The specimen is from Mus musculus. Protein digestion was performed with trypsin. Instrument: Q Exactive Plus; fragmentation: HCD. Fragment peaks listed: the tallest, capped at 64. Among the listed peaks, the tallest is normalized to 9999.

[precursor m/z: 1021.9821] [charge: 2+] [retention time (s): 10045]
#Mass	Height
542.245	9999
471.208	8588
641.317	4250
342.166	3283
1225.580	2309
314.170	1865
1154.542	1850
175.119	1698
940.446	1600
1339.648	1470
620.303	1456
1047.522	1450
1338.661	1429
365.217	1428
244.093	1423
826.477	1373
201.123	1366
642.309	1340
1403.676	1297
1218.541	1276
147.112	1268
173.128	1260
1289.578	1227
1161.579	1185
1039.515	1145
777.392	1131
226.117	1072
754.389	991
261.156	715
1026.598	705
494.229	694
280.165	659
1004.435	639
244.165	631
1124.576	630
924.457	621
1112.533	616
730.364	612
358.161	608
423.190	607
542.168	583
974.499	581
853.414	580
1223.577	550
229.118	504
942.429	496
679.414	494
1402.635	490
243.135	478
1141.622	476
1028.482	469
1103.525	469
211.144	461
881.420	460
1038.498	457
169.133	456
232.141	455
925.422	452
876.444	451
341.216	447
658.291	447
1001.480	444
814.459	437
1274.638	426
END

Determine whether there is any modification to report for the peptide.
Yes. Modification(s): acetylation on the N-terminus, oxidation on M14 and oxidation on M16.

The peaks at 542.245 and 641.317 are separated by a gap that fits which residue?
Observed difference: 99.072. Matching residue: valine (V). Residue mass: 99.068.

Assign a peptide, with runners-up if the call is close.
(+42.01)-ADLEAVLADVSYLM(+15.99)AM(+15.99)EK, 99%

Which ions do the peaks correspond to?
  147.112 y1+
  201.123 int(DL-CO)
  229.118 int(DL)
  243.135 int(LE)
  314.170 a3+
  342.166 b3+
  358.161 int(DLE)
  423.190 y3+
  471.208 b4+
  494.229 y4+
  542.245 b5+
  641.317 b6+
  754.389 b7+
  853.414 y7-CH4SO+
  940.446 b9+
  1004.435 y8+
  1039.515 b10+
  1103.525 y9+
  1154.542 y10-CH4SO+
  1218.541 y10+
  1225.580 y11-CH4SO+
  1289.578 y11+
  1338.661 y12-CH4SO+
  1402.635 y12+

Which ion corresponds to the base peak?
The peak at m/z 542.245 belongs to b5+, i.e. the first 5 residues (ADLEA), charge 1+.

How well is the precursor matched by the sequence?
The calculated m/z equals 1021.9867; accordingly, the error equals -4.5 ppm.